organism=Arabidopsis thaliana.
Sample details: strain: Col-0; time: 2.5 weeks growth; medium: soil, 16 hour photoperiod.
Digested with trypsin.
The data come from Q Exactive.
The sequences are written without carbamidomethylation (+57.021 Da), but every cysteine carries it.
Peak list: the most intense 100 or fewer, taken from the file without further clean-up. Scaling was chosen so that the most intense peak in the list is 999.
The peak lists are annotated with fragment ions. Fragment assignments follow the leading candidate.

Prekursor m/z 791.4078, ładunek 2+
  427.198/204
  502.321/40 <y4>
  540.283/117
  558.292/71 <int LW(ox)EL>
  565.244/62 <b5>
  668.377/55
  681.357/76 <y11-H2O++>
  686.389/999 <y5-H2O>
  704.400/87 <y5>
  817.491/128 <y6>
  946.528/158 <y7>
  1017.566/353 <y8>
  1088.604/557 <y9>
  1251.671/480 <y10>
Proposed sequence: MAQYAAELW(ox)ELLK
Certainty: 85%
Next best: another sequence or form (15%)
Intensity explained: 89%
Backbone bonds with an ion: 7 of 12
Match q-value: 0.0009
Order not fixed by the main ion series: M1-Q3, E10-K13